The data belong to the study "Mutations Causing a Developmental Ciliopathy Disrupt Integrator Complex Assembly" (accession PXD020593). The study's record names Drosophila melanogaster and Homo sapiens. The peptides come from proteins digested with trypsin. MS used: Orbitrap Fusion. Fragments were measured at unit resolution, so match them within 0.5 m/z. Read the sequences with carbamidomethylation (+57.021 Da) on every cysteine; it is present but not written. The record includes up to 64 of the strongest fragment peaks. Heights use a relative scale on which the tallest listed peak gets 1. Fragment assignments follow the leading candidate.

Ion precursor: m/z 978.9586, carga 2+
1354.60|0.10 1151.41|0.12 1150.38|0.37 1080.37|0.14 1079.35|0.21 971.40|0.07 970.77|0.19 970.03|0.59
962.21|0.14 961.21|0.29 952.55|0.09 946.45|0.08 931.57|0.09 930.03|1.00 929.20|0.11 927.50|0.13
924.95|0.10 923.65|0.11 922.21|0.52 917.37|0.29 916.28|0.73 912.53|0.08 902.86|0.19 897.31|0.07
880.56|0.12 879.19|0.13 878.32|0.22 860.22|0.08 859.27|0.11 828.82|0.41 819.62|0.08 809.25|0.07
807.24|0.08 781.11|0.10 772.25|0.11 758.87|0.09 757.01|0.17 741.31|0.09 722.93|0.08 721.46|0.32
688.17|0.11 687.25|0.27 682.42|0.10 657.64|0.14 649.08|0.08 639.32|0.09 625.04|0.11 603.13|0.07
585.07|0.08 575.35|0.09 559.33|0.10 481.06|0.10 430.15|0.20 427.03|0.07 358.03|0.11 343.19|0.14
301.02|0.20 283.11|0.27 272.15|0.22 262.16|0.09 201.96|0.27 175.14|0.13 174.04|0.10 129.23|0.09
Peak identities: y9 at 916.28, parent-18^2 at 970.03, y19^2 at 922.21, y17^2 at 828.82, y11 at 1150.38, y14^2 at 721.46, y9+i at 917.37, b2 at 201.96, y6 at 687.25, b3-18 at 283.11, y2 at 272.15, b10 at 878.32, y10 at 1079.35, y4 at 430.15, b3 at 301.02, y15^2 at 757.01, y3 at 343.19, b10+i at 879.19, y1 at 175.14, y11+i at 1151.41, b4 at 358.03, y8 at 859.27, y6+i at 688.17, a2 at 174.04, y13 at 1354.60, b9 at 807.24, b7-18 at 585.07, y12^2 at 649.08, y17-18^2 at 819.62, b5-18 at 427.03, b7 at 603.13
Potential peptides:
  NSVGSASGFAYGGDKESAPR (0.99)
Monoisotopic mass: 1955.8973 Da
Mass error: +2.7 ppm
Share of listed intensity explained: 60%
Protein: Smrter, isoform G (Smr, M9PGZ8)
Residues: 2640-2659
Protein's organism: Drosophila melanogaster